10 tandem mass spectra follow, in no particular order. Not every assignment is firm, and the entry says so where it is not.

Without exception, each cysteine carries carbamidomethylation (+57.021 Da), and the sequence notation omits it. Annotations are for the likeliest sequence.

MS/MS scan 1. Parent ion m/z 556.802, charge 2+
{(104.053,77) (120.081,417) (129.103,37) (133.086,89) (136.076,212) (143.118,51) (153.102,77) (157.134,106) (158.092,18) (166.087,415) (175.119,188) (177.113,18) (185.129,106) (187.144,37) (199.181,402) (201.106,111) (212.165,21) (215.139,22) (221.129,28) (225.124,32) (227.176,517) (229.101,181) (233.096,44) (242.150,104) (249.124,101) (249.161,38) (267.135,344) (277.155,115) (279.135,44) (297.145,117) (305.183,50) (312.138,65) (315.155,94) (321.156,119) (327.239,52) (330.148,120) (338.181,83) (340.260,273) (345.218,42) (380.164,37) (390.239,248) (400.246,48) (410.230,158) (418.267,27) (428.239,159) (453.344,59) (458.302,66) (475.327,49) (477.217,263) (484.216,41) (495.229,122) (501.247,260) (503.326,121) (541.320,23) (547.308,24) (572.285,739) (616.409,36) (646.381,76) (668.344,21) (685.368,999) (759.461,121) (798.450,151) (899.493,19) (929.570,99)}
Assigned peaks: none
Best match: no confident match

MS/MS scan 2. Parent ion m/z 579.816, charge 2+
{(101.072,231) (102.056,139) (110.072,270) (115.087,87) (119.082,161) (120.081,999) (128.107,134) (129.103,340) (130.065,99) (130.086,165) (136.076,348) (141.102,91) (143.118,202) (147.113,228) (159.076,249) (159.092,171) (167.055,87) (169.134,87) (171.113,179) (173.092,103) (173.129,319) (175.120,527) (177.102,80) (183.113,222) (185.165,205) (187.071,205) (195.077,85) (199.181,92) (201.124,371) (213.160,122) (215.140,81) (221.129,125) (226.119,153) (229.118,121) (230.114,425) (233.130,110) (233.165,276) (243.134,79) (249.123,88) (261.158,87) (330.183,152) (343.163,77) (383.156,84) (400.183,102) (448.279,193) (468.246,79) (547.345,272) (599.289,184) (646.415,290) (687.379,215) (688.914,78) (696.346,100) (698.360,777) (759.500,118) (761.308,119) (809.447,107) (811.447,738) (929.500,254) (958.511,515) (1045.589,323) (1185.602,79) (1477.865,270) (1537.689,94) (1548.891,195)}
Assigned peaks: none
Best match: not identified

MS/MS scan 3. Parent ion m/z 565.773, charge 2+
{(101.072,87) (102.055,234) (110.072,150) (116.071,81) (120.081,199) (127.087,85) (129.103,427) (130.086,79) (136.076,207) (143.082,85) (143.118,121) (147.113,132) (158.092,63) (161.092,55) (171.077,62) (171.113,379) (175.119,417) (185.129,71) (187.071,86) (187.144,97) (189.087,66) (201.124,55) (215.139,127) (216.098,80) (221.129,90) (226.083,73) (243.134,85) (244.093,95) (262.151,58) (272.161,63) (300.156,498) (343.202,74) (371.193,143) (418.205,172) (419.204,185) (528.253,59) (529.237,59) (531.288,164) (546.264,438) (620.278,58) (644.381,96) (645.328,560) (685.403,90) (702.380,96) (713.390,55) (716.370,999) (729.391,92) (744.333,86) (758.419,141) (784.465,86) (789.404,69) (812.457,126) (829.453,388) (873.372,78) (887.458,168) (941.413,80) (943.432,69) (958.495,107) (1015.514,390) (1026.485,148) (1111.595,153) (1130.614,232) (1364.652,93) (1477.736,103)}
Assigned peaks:
| m/z | ion |
|---|---|
| 102.055 | Imm-E |
| 158.092 | y_1-NH3+ |
| 175.119 | y_1+ |
| 216.098 | a_2+ |
| 226.083 | b_2-H2O+ |
| 244.093 | b_2+ |
| 418.205 | y_3+ |
| 531.288 | y_4+ |
| 644.381 | y_5+ |
| 758.419 | y_6+ |
| 887.458 | y_7+ |
Best match: NEENLLNER
How sure: fairly confident, 90%
Also possible: none
Chemical formula: C45H75N15O19
Monoisotopic mass: 1129.5364 Da
Cleavages seen: 6 of 8

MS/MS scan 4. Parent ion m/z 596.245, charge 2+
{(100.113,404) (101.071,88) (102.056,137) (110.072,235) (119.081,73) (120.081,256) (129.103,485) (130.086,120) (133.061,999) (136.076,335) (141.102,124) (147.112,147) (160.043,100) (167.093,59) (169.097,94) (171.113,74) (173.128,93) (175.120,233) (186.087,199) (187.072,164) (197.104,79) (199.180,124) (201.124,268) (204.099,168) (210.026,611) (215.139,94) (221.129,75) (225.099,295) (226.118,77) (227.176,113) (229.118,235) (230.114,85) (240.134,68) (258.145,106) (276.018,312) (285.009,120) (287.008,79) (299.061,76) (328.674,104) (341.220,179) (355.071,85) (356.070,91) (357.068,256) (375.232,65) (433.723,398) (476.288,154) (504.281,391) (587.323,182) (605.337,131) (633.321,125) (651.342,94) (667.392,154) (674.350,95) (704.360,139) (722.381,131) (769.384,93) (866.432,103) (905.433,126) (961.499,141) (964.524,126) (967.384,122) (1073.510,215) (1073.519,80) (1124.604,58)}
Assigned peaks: none
Best match: unknown

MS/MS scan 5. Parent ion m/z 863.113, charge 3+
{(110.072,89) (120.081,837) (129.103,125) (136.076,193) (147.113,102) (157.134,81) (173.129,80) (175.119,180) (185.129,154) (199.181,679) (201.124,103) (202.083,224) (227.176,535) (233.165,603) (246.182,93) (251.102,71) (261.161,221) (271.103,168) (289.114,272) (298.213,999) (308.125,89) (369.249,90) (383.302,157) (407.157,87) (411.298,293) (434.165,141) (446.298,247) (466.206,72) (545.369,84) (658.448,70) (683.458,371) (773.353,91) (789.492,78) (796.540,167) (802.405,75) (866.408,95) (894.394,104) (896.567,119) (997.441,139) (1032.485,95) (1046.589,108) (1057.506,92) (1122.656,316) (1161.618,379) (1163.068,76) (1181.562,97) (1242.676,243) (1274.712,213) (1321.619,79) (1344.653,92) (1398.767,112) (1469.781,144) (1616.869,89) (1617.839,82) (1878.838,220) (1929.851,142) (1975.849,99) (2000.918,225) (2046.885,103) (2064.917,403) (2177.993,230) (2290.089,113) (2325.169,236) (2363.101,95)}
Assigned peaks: none
Best match: none found

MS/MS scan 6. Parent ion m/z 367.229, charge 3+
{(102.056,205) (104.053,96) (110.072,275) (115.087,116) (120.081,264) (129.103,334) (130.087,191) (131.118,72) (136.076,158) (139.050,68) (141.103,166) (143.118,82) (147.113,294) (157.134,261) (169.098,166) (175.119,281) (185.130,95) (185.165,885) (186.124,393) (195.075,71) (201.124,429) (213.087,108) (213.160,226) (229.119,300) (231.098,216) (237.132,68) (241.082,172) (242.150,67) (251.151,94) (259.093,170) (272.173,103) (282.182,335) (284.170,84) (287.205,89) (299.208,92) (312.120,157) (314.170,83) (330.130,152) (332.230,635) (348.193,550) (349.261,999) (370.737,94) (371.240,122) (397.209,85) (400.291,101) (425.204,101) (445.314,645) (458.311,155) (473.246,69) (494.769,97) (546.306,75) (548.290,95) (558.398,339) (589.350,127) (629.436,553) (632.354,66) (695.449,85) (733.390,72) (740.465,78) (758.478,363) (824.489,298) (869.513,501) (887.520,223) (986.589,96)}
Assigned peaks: none
Best match: no peptide assigned

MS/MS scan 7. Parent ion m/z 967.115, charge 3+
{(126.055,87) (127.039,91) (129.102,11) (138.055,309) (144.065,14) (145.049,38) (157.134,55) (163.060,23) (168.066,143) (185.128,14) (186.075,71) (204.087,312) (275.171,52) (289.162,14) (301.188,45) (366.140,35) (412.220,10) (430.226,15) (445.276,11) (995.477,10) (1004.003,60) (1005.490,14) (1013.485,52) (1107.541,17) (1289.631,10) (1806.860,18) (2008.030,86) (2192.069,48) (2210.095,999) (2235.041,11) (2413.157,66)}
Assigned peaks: none
Best match: no reliable match

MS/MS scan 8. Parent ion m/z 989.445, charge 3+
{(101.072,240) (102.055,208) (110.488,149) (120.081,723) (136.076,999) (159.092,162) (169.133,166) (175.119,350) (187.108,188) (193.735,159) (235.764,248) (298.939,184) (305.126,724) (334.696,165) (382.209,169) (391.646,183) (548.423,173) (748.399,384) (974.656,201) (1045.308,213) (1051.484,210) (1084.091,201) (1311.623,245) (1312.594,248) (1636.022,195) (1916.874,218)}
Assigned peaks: none
Best match: no confident match

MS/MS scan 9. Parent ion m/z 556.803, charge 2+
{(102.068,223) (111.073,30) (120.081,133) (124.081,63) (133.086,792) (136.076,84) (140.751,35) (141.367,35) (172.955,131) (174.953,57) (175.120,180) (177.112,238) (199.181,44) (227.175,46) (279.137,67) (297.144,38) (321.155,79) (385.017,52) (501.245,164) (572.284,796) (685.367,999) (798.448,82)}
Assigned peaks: none
Best match: unidentified

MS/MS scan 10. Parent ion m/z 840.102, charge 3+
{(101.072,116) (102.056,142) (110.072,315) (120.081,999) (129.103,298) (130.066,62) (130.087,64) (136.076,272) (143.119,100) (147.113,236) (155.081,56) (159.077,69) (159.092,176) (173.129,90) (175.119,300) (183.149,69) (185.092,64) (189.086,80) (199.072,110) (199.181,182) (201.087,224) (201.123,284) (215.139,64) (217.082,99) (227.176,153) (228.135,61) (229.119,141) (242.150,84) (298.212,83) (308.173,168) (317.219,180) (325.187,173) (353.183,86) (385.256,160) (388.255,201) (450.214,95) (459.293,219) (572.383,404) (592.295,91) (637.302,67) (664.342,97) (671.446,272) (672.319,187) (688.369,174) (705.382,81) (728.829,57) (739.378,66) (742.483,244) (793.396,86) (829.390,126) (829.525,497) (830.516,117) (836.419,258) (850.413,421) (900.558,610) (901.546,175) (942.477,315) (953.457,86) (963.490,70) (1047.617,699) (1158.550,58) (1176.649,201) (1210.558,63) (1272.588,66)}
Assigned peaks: none
Best match: unknown

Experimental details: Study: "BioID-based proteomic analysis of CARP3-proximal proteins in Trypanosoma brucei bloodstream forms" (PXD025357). The biological source of the sample is Trypanosoma brucei. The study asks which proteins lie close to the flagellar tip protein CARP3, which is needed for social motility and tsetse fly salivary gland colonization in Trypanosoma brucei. Protease for the digest: trypsin. Run on Q Exactive. Multiply charged fragments may be listed at their singly charged m/z, since the data were charge-deconvoluted.